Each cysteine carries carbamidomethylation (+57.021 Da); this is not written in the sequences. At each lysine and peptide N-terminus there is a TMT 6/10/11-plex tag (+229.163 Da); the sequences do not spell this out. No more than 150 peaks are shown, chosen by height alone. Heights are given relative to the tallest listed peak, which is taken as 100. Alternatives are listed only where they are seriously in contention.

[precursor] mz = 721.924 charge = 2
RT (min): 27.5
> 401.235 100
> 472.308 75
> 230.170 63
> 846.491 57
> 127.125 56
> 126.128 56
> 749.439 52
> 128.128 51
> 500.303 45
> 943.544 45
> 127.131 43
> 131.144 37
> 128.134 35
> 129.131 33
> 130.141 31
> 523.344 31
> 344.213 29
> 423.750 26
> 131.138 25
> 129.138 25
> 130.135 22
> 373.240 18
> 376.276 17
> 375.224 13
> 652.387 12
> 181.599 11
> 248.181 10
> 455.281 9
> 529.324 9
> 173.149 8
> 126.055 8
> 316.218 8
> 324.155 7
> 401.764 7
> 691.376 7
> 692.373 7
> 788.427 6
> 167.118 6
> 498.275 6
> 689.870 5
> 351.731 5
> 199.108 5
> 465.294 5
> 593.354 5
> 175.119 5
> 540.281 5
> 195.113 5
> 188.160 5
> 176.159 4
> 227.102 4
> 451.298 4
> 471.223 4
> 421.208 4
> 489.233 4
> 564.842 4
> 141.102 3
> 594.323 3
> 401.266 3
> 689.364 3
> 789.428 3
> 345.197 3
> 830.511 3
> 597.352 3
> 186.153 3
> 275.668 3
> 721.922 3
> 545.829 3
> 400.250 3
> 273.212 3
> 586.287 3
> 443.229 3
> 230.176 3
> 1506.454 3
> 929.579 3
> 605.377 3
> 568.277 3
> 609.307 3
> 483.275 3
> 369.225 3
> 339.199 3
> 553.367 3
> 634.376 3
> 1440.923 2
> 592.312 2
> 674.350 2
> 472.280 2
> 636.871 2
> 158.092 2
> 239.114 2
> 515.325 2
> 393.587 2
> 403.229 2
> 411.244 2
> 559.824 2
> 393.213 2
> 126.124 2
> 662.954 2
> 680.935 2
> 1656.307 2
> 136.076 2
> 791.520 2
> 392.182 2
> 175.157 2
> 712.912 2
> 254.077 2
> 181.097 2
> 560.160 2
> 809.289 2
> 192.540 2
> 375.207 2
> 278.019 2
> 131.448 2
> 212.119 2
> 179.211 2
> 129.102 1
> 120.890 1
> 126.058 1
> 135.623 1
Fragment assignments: y1 +K = 376.276; y2 +F = 523.344; y3 +E = 652.387; y4 +P = 749.439; y4^2 = 375.224; y5 +P = 846.491; y5^2 = 423.750; y6 +P = 943.544; y6^2 = 472.280; b1 +N = 344.213; b2 +G = 401.235; b3 +V = 500.303; b4 +P = 597.352; y3-H2O = 634.376; b3-NH3 = 483.275; a1 = 316.218; a2 = 373.240; a3 = 472.308; p-H2O^2 = 712.912; p^2 = 721.922; internal-PP-CO = 167.118; internal-PP = 195.113; internal-PE-CO = 199.108; internal-PE = 227.102; internal-PPE = 324.155; internal-PPPE = 421.208; internal-PPEF = 471.223; internal-PPPEF = 568.277; whole tag = 230.170; reporter = 126.124; reporter = 126.128; reporter = 127.125; reporter = 127.131; reporter = 128.128; reporter = 128.134; reporter = 129.131; reporter = 129.138; reporter = 130.135; reporter = 130.141; reporter = 131.138; reporter = 131.144
Top hit: NGVPPPEFK (very high)
Chemical formula: C62[13C]8H109N13[15N]2O17
Share of listed intensity explained: 80%
Cleavages seen: 8 of 8
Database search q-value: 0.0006
Precursor neutral mass: 1441.833 Da

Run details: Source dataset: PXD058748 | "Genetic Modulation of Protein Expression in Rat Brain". Sample from Rattus norvegicus. Experimental condition: material: whole brain. Proteins were cut into peptides with trypsin. How were the spectra acquired? On Orbitrap Fusion, using HCD.